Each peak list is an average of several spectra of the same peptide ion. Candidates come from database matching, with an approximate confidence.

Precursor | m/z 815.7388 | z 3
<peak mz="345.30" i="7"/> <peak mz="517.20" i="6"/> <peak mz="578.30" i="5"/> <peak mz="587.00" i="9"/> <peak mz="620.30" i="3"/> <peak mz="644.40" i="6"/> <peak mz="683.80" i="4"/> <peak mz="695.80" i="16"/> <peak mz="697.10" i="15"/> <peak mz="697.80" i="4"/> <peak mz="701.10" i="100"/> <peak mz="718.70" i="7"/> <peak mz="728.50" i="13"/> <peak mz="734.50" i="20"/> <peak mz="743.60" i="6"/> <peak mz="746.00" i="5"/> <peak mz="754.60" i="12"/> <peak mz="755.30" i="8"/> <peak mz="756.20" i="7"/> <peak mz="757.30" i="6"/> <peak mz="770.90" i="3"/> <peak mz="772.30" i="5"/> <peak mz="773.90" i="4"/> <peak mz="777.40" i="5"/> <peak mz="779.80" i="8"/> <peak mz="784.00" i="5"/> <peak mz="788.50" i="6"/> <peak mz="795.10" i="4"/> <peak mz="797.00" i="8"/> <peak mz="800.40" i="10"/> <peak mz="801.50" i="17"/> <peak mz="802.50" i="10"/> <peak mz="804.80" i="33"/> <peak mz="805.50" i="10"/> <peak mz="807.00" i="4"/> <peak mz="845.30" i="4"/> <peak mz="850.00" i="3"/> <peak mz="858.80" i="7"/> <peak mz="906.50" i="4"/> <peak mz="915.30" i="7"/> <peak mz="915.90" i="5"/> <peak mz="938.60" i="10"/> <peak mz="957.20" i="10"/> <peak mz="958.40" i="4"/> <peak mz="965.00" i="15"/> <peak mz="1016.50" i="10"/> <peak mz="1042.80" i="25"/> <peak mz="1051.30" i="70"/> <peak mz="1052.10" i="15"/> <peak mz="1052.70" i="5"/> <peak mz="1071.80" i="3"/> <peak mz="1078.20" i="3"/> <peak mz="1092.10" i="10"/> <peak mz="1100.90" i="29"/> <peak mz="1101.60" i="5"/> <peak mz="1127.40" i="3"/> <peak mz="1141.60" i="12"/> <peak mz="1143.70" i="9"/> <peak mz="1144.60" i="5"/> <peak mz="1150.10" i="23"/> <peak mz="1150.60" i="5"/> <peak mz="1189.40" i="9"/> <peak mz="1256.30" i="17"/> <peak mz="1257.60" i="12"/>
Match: REEGGQVSNWLHNHANVGDVVK
P(correct): 99%
Modifications: none | Theoretical neutral mass: 2444.1945 Da | Explained intensity: 48% | Source protein: Flavohemoprotein (hmp, P24232) | Protein positions: 223-244 | Species: Escherichia coli
Fragment assignments: 345.30 -> y3, 517.20 -> y5, 697.10 -> b12++, 701.10 -> b19+++, 754.60 -> b13++, 801.50 -> y8, 802.50 -> y8 isotope, 845.30 -> y15++, 915.30 -> b16++, 938.60 -> y9, 957.20 -> b9, 965.00 -> b17++, 1016.50 -> y19++, 1051.30 -> b19++, 1100.90 -> b20++, 1150.10 -> b21++, 1189.40 -> y11

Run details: Organism(s): Escherichia coli. Ion dissociation was performed by CID. The fragment scans are low resolution (about ±0.5 m/z).